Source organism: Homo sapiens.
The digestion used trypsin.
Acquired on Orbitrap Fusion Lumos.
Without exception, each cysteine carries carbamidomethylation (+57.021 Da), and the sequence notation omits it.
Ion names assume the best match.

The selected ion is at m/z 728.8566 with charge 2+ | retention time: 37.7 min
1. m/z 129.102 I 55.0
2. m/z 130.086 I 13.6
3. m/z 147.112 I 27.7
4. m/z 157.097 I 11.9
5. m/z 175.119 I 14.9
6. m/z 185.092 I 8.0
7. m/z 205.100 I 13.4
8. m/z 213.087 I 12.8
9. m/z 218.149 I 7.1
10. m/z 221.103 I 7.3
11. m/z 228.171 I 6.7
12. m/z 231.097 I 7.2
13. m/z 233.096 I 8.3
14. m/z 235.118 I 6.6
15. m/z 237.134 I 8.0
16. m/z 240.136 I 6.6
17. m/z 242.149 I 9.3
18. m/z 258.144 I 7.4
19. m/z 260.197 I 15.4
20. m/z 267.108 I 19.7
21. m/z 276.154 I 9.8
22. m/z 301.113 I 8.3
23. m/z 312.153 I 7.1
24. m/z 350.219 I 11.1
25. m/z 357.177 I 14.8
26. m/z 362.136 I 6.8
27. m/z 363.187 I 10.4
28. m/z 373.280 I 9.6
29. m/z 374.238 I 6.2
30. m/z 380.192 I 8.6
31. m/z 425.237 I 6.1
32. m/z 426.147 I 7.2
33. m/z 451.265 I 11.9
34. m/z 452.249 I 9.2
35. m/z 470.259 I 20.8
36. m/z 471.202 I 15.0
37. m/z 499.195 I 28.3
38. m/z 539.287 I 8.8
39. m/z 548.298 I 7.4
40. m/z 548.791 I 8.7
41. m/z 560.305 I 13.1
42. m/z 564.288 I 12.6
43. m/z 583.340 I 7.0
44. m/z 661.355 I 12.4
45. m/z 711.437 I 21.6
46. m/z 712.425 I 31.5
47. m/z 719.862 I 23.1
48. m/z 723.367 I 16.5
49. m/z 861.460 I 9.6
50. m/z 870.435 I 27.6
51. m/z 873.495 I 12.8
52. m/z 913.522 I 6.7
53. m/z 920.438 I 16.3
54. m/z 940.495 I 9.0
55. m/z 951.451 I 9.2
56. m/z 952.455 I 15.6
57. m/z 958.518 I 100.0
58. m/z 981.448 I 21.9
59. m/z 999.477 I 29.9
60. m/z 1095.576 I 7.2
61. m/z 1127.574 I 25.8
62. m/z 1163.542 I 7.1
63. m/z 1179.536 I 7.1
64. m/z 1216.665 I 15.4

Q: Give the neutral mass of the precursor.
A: First m/z − 1.00728, then × 2: 1455.699 Da.

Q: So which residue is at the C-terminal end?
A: Lysine, symbol K.

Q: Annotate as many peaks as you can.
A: 147.112 -> y1, 276.154 -> y2, 363.187 -> y3, 661.355 -> y6, 861.460 -> y8, 958.518 -> y9, 1095.576 -> y10, 548.298 -> y10 2+, 233.096 -> b2, 362.136 -> b3, 499.195 -> b4, 981.448 -> b9, 129.102 -> y1-H2O, 130.086 -> y1-NH3, 258.144 -> y2-H2O, 940.495 -> y9-H2O, 539.287 -> y10-H2O 2+, 1163.542 -> b11-H2O, 205.100 -> a2, 471.202 -> a4, 719.862 -> p-H2O 2+

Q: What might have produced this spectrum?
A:
#1 TMEHPSLGQLSEK (prob. 0.99)

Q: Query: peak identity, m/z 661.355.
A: m/z 661.355 is labelled y6, which refers to the last 6 residues (GQLSEK), charge 1+.

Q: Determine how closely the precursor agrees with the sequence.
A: The calculated m/z is 728.8587, so the error is -2.8 ppm.

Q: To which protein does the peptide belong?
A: Integrin beta-8 (ITGB8, P26012), residues 319 to 331.